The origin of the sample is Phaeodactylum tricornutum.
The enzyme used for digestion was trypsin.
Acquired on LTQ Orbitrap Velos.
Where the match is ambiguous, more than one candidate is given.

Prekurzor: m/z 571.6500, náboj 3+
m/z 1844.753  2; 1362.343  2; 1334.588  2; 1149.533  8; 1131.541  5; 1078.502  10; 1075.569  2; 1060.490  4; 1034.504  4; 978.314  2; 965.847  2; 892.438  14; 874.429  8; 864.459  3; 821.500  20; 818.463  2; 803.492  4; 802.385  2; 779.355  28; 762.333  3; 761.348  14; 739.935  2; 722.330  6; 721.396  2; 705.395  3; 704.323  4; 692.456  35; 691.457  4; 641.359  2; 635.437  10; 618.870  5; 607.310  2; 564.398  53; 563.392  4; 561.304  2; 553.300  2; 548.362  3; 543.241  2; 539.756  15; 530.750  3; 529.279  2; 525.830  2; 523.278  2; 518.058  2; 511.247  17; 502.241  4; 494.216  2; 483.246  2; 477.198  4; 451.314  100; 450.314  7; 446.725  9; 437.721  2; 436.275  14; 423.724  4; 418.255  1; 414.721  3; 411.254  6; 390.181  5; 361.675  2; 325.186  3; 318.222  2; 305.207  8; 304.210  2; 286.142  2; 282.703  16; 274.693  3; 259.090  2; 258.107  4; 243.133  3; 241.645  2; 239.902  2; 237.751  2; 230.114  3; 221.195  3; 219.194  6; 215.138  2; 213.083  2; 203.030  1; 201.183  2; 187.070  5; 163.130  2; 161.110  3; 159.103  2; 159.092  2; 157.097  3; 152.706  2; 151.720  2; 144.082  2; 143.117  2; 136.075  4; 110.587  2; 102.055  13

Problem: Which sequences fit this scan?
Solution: {"QTYTLDGIEGALK[iTRAQ8plex]": "secure"}

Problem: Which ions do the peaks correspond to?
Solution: 102.055 (Imm-E) | 136.075 (Imm-Y) | 187.070 (int. EG) | 213.083 (b2-NH3) | 215.138 (int. TL) | 230.114 (b2) | 243.133 (int. IE) | 258.107 (int. EGA) | 282.703 (y2 2+) | 318.222 (y3 2+) | 411.254 (y5 2+) | 451.314 (y1) | 477.198 (b4-NH3) | 494.216 (b4) | 564.398 (y2) | 607.310 (b5) | 635.437 (y3) | 692.456 (y4) | 704.323 (b6-H2O) | 722.330 (b6) | 761.348 (b7-H2O) | 762.333 (b7-NH3) | 779.355 (b7) | 803.492 (y5-H2O) | 821.500 (y5) | 874.429 (b8-H2O) | 892.438 (b8) | 1060.490 (b10-H2O) | 1078.502 (b10) | 1131.541 (b11-H2O) | 1149.533 (b11)

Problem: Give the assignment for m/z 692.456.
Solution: That peak, m/z 692.456, is y4: the last 4 residues (GALK), charge 1+.

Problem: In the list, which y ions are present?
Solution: y1, y2, y3, y4 and y5.